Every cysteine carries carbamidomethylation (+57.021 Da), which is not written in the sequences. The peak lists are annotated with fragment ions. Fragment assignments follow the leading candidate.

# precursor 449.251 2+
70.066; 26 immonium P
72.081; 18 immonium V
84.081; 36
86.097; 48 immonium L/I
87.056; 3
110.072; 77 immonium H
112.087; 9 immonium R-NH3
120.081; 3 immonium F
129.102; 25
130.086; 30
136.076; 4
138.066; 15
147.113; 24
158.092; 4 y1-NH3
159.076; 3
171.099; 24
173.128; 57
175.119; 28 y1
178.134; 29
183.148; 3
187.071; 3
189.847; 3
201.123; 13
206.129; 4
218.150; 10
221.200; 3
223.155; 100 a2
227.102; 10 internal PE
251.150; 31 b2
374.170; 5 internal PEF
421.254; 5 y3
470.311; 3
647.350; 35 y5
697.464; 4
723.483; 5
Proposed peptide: HIPEFVR [80%]

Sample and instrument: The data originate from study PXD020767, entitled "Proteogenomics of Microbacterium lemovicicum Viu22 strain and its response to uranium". The sample was obtained from Microbacterium sp. LEw-1055. Conditions of this sample: strain: Viu22. Peptides were generated by digestion with trypsin. Instrument = Q Exactive HF.